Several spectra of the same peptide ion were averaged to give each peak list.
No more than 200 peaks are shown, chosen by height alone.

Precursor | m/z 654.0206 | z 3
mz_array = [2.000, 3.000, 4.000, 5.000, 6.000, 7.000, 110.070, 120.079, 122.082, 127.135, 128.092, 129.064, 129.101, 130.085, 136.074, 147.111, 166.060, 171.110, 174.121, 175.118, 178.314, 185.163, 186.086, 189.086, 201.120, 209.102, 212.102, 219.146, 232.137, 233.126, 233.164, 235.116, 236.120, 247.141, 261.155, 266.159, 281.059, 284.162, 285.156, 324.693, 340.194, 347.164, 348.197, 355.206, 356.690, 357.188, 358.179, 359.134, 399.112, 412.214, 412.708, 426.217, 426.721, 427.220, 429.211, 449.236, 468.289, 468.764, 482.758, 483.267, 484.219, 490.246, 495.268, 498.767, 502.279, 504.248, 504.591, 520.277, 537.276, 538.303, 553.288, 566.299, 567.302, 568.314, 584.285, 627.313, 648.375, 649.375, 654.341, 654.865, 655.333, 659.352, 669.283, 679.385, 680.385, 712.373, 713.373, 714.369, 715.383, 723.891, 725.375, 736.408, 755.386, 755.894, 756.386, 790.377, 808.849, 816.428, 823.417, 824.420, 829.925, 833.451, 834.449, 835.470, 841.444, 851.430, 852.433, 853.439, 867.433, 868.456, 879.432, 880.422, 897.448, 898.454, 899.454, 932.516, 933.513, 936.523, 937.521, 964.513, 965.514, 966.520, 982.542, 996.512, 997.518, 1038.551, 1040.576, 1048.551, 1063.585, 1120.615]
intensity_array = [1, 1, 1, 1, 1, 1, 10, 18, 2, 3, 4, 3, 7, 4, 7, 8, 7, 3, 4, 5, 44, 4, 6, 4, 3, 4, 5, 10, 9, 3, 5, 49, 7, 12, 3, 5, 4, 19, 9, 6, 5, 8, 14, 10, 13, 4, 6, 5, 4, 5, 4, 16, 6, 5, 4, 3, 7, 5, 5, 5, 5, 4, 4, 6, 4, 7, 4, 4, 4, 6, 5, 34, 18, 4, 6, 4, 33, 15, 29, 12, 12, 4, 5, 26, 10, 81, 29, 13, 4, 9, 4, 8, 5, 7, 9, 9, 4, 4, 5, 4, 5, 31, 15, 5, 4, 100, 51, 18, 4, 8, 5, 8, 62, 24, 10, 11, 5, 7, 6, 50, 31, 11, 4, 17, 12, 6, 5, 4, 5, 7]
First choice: PHIFAIGDIVGQPM[+15.9949]LAHK
Confidence: firm
Calculated mass: 1959.0400 Da
Source protein: Dihydrolipoyl dehydrogenase (lpdA, P0A9P0)
Fragment ions:
- 110.070: immonium H
- 120.079: immonium F
- 129.101: y1-H2O
- 130.085: y1-NH3
- 147.111: y1
- 171.110: IG internal
- 186.086: GQ internal
- 209.102: AH internal
- 233.164: IF-CO internal
- 235.116: b2
- 236.120: b2 13C
- 261.155: IF internal
- 266.159: y2-H2O
- 284.162: y2
- 285.156: VGQ internal
- 324.693: y6-CH4SO++
- 340.194: b6++
- 348.197: b3
- 355.206: y3
- 356.690: y6++
- 357.188: y6++ 13C
- 358.179: PM[+15.9949]L internal
- 412.214: y7-NH3++
- 412.708: y7-NH3++ 13C
- 426.217: b8++
- 426.721: b8++ 13C
- 427.220: b8++ 13C2
- 429.211: PM[+15.9949]LA internal
- 449.236: y8++
- 468.289: y4
- 482.758: b9++
- 483.267: b9++ 13C
- 490.246: y9-NH3++
- 495.268: b4
- 498.767: y9++
- 538.303: a5
- 566.299: b5
- 567.302: b5 13C
- 568.314: b5 13C2
- 648.375: y6-CH4SO
- 649.375: y6-CH4SO 13C
- 679.385: b6
- 680.385: b6 13C
- 712.373: y6
- 713.373: y6 13C
- 714.369: y6 13C2
- 715.383: y6 13C3
- 736.408: b7
- 823.417: y7-NH3
- 824.420: y7-NH3 13C
- 829.925: b16-H2O++
- 833.451: y8-CH4SO
- 834.449: y8-CH4SO 13C
- 851.430: b8
- 852.433: b8 13C
- 853.439: b8 13C2
- 880.422: y8-NH3
- 897.448: y8
- 898.454: y8 13C
- 899.454: y8 13C2
- 932.516: y9-CH4SO
- 933.513: y9-CH4SO 13C
- 936.523: a9
- 937.521: a9 13C
- 964.513: b9
- 965.514: b9 13C
- 966.520: b9 13C2
- 996.512: y9
- 997.518: y9 13C
- 1063.585: b10
- 1120.615: b11

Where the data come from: Derived from Escherichia coli. Ion dissociation was performed by HCD.